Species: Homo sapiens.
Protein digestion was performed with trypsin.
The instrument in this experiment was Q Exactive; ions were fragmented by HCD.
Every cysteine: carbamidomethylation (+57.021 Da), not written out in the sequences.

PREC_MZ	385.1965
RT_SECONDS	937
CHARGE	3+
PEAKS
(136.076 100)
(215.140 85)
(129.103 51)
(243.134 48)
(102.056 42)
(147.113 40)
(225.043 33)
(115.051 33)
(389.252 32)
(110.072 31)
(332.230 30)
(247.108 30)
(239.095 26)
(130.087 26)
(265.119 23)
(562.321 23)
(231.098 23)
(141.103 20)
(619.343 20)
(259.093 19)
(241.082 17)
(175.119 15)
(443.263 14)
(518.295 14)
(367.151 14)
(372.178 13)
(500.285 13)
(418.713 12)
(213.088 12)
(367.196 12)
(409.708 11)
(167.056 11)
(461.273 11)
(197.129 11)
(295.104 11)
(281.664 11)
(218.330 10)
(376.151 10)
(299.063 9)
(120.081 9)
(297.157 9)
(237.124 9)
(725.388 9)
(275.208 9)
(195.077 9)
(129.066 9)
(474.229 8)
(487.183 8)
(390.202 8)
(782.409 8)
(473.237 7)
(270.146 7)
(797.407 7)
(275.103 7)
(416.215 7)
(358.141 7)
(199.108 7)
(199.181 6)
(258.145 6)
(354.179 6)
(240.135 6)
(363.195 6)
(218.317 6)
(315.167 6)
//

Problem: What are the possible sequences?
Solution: LEEYTEK(gg)K
Probability correct: 99%

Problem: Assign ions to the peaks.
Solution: {"E immonium": 102.056, "y1-H2O": 129.103, "y1-NH3": 130.087, "Y immonium": 136.076, "y1": 147.113, "a2": 215.140, "b2": 243.134, "b3": 372.178, "y2": 389.252, "int. TEK(gg)": 473.237, "y3-H2O": 500.285, "y3": 518.295, "y4": 619.343, "y5": 782.409}

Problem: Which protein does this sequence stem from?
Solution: Mitochondrial genome maintenance exonuclease 1 (MGME1, Q9BQP7), residues 325 to 332.